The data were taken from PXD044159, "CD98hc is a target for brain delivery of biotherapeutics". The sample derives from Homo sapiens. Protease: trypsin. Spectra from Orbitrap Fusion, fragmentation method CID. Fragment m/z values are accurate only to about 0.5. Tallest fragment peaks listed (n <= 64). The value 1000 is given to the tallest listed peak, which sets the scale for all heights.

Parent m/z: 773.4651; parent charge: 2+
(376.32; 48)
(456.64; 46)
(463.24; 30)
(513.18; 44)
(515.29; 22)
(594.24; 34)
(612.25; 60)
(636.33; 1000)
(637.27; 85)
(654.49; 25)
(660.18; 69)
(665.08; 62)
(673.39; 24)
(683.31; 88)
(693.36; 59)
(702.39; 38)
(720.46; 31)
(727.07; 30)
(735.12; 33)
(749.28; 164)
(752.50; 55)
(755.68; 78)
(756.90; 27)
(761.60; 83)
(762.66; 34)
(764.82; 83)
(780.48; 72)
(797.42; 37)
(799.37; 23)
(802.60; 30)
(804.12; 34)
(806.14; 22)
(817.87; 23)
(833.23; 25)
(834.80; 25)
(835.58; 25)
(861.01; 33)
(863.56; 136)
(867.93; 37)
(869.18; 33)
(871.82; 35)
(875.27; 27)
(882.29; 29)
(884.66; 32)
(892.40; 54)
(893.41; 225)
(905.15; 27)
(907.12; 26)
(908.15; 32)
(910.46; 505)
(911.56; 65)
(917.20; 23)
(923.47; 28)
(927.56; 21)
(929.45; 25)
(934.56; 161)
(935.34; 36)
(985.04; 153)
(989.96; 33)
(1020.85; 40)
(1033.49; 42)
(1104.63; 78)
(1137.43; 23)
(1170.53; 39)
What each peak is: 376.32 -> y1 | 636.33 -> y3 | 749.28 -> y4 | 863.56 -> y5 | 934.56 -> y6 | 1033.49 -> y7 | 1104.63 -> y8 | 513.18 -> b5 | 612.25 -> b6 | 683.31 -> b7 | 797.42 -> b8 | 910.46 -> b9 | 1170.53 -> b11 | 594.24 -> b6-H2O | 892.40 -> b9-H2O | 893.41 -> b9-NH3 | 637.27 -> y3 13C | 911.56 -> b9 13C
Peptide call: SLLQAVANLPYK[TMT6plex]
Est. probability: 0.99
Precursor error: +1.8 ppm
Bond coverage: 7 of 11
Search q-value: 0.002
Taxon: Homo sapiens
Observed mass: 1544.916 Da